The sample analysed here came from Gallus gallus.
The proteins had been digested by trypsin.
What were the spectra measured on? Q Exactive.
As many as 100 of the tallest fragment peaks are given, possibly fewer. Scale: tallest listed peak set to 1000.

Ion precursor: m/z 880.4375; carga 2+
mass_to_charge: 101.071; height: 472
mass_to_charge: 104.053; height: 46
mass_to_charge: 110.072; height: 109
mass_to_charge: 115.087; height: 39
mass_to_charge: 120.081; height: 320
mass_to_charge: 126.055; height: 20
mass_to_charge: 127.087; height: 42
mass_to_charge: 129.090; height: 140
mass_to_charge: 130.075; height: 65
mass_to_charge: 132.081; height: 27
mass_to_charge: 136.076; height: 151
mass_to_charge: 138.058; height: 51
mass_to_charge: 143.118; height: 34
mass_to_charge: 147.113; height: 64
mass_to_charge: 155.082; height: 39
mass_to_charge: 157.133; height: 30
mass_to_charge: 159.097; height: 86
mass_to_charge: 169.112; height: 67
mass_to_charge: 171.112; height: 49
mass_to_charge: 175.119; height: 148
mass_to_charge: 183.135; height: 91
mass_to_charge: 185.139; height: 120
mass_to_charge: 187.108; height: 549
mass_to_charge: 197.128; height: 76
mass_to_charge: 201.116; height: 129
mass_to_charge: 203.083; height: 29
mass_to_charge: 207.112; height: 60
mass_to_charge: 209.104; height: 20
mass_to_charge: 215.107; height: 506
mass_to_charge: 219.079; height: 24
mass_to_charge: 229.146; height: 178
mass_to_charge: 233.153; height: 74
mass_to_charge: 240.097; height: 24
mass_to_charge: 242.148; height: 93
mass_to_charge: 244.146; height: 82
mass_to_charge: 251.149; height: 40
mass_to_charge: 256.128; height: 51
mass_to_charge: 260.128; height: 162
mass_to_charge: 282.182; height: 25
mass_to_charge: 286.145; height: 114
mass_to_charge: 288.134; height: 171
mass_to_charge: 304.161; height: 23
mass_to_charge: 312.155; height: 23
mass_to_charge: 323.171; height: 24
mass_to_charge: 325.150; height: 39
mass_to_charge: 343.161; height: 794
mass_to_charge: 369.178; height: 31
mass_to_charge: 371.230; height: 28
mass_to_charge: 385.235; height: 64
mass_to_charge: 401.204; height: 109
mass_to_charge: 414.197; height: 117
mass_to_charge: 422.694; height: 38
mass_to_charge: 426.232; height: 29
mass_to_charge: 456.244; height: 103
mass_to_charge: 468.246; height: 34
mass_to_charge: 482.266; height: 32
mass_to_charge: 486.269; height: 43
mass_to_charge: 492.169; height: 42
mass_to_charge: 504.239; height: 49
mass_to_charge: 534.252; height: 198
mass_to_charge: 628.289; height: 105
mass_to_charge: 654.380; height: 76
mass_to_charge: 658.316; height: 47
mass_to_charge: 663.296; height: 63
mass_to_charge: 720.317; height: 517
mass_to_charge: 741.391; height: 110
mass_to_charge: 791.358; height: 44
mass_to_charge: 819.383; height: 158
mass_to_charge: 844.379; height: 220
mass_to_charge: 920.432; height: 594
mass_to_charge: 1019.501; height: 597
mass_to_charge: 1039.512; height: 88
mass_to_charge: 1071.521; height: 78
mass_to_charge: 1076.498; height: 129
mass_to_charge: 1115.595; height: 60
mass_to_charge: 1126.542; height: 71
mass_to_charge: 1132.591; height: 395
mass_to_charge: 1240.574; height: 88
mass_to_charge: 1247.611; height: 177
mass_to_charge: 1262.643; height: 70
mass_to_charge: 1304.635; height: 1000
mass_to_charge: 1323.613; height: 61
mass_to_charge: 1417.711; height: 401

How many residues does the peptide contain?
Peptide length = 16 residues.

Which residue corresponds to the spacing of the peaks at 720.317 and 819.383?
That is a gap of 99.066, so it matches valine (V) (residue mass 99.068).

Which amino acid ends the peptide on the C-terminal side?
L/I, leucine or isoleucine.

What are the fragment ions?
y12 1304.635; b3 343.161; y9 1019.501; y8 920.432; a2 187.108; y6 720.317; imm. Q 101.071; y13 1417.711; y10 1132.591; y4 534.252; y11 1247.611; y7 819.383; internal QIGD 414.197; b6 628.289; b4 456.244; internal QI 242.148; y5 663.296; internal IG 171.112; internal GEC[Methylthio]R 492.169; b3-H2O 325.150; internal IG-CO 143.118

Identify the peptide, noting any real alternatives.
1. DVQIGDIVTVGEC[Methylthio]RPL | 0.99

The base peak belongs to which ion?
At m/z 1304.635 the ion is y12, which denotes the last 12 residues (GDIVTVGECRPL), charge 1+.

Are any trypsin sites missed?
None present.